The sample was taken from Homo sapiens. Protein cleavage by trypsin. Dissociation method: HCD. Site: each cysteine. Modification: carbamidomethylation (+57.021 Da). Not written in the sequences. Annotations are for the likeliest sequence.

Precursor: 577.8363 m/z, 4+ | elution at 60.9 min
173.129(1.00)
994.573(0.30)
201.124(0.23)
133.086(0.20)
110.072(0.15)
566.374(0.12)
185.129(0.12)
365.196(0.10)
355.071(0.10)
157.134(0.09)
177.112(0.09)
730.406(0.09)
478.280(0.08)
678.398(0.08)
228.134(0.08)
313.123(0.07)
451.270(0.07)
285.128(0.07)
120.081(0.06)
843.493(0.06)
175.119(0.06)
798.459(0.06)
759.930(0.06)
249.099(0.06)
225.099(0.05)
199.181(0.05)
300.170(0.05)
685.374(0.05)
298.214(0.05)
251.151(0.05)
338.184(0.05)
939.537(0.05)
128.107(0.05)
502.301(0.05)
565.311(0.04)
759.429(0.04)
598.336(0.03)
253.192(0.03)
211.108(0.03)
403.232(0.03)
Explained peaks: 173.129 is a2 | 994.573 is y8 | 201.124 is b2 | 110.072 is H immonium | 365.196 is internal VQH | 478.280 is internal LVQH | 678.398 is b6 | 228.134 is internal VQ | 451.270 is y3 | 120.081 is F immonium | 175.119 is y1 | 798.459 is y6 | 759.930 is y13^2+ iso1 | 225.099 is internal SH | 685.374 is y5 | 251.151 is internal HI | 338.184 is y2 | 565.311 is b5 | 759.429 is y13^2+ | 598.336 is y4
Proposed peptides:
  SLVQHILSLVSHPVLSFLYR, high
Modifications: none; Formula: C109H174N28O27; Precursor mass error: +2.5 ppm; Bonds covered: 11 of 19; Protein match: Gamma-tubulin complex component 3 (TUBGCP3, Q96CW5); Position in protein: 413-432; Protein's organism: Homo sapiens; Residues the ladder does not order: S1-L2, V3-H5, S8-H12, P13-V14